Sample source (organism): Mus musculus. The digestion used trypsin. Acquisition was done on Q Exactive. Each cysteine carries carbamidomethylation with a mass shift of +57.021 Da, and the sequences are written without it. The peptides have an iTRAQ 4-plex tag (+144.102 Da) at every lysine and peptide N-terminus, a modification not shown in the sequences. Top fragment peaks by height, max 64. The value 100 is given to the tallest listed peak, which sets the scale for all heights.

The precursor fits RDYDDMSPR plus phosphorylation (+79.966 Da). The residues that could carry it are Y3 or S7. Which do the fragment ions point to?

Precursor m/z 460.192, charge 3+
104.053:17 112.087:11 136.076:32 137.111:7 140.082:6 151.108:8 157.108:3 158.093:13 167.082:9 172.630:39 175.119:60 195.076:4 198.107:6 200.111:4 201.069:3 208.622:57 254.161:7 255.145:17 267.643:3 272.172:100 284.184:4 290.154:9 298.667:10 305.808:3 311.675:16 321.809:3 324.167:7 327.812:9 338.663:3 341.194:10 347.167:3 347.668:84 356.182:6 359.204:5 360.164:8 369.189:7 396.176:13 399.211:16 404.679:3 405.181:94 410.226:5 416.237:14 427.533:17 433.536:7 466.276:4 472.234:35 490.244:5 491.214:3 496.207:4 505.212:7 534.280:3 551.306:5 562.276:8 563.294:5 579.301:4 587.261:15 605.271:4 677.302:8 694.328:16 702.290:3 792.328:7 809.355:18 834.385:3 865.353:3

The modification is on S7: RDYDDMS[Phospho]PR. There is a fit between b4++ at 347.668, b5++ at 405.181 and b5 at 809.355 and S7, and none between b4++ at 347.668, b5++ at 405.181 and b5 at 809.355 and Y3.

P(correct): 0.99
What each peak is: 104.053 = Imm-M; 112.087 = Imm-R-NH3; 136.076 = Imm-Y; 151.108 = b1++; 157.108 = y1-H2O; 158.093 = y1-NH3; 175.119 = y1; 200.111 = b2-NH3++; 208.622 = b2++; 254.161 = y2-H2O; 255.145 = y2-NH3; 272.172 = y2; 290.154 = b3++; 338.663 = b4-H2O++; 341.194 = y3-H3PO4; 347.668 = b4++; 396.176 = b5-H2O++; 399.211 = b2-NH3; 405.181 = b5++; 416.237 = b2; 427.533 = parent-H3PO4+++; 472.234 = y4-H3PO4; 505.212 = b7-H3PO4++; 551.306 = a3; 562.276 = b3-NH3; 579.301 = b3; 587.261 = y5-H3PO4; 677.302 = b4-NH3; 694.328 = b4; 702.290 = y6-H3PO4; 792.328 = b5-NH3; 809.355 = b5; 865.353 = y7-H3PO4